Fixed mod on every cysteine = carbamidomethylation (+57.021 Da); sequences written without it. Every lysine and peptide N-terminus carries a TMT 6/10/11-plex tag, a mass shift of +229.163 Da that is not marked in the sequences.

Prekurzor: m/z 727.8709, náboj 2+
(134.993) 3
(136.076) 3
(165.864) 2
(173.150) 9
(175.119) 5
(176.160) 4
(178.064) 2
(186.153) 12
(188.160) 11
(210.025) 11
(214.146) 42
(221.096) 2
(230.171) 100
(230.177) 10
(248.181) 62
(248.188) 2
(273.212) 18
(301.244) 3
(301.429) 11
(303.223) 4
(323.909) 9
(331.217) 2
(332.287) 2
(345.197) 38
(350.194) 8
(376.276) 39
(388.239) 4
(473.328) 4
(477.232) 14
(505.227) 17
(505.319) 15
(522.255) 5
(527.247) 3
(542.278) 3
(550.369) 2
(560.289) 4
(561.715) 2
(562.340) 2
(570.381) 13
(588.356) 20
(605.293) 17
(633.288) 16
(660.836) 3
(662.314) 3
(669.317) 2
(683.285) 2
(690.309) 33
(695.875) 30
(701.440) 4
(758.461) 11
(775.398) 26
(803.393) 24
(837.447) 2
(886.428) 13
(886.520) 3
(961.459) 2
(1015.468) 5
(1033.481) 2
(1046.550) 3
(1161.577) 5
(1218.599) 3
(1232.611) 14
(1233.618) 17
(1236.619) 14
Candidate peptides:
  DCQGLM[Oxidation]EK (99%)
Calculated mass: 1453.7311 Da; Precursor mass error: -2.6 ppm; Explained intensity: 55%; Bond coverage: 7 of 7; Source protein: Phosphodiesterase (Pde4b, B1AWC9); Residues: 670-677; Species: Mus musculus
Fragment annotation: y1 +K at 376.276, y2 +E at 505.319, b1 +D at 345.197, b2 +C at 505.227, b3 +Q at 633.288, b4 +G at 690.309, b5 +L at 803.393, y3-64 at 588.356, y4-64 at 701.440, y5-64 at 758.461, y6-64 at 886.520, y7-64 at 1046.550, b6-64 at 886.428, b7-64 at 1015.468, a2 at 477.232, a3 at 605.293, a4 at 662.314, a5 at 775.398, parent-64^2 at 695.875, whole tag at 230.171

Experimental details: The sample material stems from Mus musculus. Sample conditions: run type: fraction series; material: hippocampus; time: 12 months of age; extract: RIPA-insoluble fraction (8 M urea, 2% SDS); tmt mix: wild type and N40K transgenic; fraction: 36. Digested with trypsin. MS/MS on Q Exactive HF, fragmentation by HCD.